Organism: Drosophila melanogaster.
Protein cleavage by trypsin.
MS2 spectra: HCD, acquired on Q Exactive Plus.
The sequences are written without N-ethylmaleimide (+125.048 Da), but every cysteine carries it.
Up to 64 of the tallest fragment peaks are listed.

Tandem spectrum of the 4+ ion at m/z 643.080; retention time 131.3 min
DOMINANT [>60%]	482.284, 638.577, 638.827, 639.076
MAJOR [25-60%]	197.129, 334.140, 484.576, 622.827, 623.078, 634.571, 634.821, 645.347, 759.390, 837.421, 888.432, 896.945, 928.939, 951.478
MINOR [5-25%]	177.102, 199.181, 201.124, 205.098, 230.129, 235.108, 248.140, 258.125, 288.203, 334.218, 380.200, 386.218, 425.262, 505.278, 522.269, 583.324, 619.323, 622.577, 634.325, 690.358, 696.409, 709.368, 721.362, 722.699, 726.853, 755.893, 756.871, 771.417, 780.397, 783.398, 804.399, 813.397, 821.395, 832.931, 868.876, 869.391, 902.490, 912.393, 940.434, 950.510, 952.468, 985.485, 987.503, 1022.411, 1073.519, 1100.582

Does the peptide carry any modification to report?
Yes, the peptide is modified: oxidation on M13.

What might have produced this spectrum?
1) QFKPVISQEAGHM[Oxidation]LVENYGHLR (0.99)

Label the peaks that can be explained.
197.129: int. PV | 201.124: int. IS | 248.140: a2+ | 258.125: b2-H2O+ | 288.203: y2+ | 380.200: y6++ | 386.218: b3-H2O+ | 425.262: y3+ | 482.284: y4+ | 583.324: b5-NH3+ | 638.577: precursor-H2O++++ | 638.827: precursor-NH3++++ | 639.076: precursor-NH3++++ iso1 | 645.347: y5+ | 696.409: b6-NH3+ | 721.362: y12++ | 722.699: y19+++ | 726.853: b13-NH3++ | 756.871: y13++ | 759.390: y6+ | 783.398: b14-NH3++ | 821.395: y14++ | 832.931: b15-NH3++ | 888.432: y7+ | 896.945: y16-CH4SO++ | 928.939: y16++ | 985.485: y17++ | 987.503: y8+ | 1100.582: y9+

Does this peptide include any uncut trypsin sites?
Missed cleavages: none.

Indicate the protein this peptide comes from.
DNA replication licensing factor Mcm6 (Mcm6, Q9V461), residues 573 to 594.